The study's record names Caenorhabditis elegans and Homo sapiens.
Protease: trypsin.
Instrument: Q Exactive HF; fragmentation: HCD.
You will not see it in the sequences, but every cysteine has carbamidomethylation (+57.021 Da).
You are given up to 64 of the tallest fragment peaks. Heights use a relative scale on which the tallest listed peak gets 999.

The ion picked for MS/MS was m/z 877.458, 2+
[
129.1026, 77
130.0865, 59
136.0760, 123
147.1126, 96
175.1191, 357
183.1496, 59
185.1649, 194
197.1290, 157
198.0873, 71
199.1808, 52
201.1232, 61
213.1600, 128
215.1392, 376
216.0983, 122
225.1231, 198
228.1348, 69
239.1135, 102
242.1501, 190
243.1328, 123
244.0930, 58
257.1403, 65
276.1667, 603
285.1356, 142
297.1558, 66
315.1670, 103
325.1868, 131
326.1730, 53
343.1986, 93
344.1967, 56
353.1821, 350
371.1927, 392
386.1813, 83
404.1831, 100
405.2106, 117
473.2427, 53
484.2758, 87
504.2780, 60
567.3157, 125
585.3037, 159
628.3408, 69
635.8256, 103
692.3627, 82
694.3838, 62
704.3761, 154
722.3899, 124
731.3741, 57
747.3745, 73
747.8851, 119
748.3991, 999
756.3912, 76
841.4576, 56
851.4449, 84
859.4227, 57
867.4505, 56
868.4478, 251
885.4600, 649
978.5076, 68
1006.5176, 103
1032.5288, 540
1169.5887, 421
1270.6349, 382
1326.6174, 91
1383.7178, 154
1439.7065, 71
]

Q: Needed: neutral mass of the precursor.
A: The calculation (m/z − 1.00728) × 2 returns 1752.901 Da.

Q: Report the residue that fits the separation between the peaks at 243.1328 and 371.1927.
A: A difference of 128.0599 is observed; it matches glutamine (Q), residue mass 128.0586.

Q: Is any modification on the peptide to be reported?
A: No, none to report.

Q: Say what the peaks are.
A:
* 175.1191 = y(1)+ +R
* 276.1667 = y(2)+ +T
* 405.2106 = y(3)+ +E
* 504.2780 = y(4)+ +V
* 748.3991 = y(6)+ +PF
* 885.4600 = y(7)+ +H
* 1032.5288 = y(8)+ +F
* 1169.5887 = y(9)+ +H
* 585.3037 = y(9)++
* 1270.6349 = y(10)+ +T
* 635.8256 = y(10)++
* 1383.7178 = y(11)+ +L
* 692.3627 = y(11)++
* 756.3912 = y(12)++ +Q
* 243.1328 = b(2)+ +EI
* 371.1927 = b(3)+ +Q
* 484.2758 = b(4)+ +L
* 722.3899 = b(6)+ +TH
* 1006.5176 = b(8)+ +FH
* 731.3741 = y(6)-NH3+
* 867.4505 = y(7)-H2O+
* 747.8851 = y(12)-NH3++
* 225.1231 = b(2)-H2O+
* 353.1821 = b(3)-H2O+
* 567.3157 = b(5)-H2O+
* 704.3761 = b(6)-H2O+
* 851.4449 = b(7)-H2O+
* 215.1392 = a(2)+
* 343.1986 = a(3)+
* 694.3838 = a(6)+
* 868.4478 = precursor-H2O++
* 239.1135 = int(TH)
* 242.1501 = int(IQ)
* 257.1403 = int(HF-CO)
* 285.1356 = int(HF)
* 344.1967 = int(PFV)
* 386.1813 = int(THF)
* 473.2427 = int(PFVE)

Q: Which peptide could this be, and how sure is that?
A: EIQLTHFHPFVETR - 99%

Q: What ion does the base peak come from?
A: The annotation at m/z 748.3991 is y(6)+, which stands for the last 6 residues (PFVETR), charge 1+.

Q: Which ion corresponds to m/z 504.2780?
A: The m/z 504.2780 peak is y(4)+, meaning the last 4 residues (VETR), charge 1+.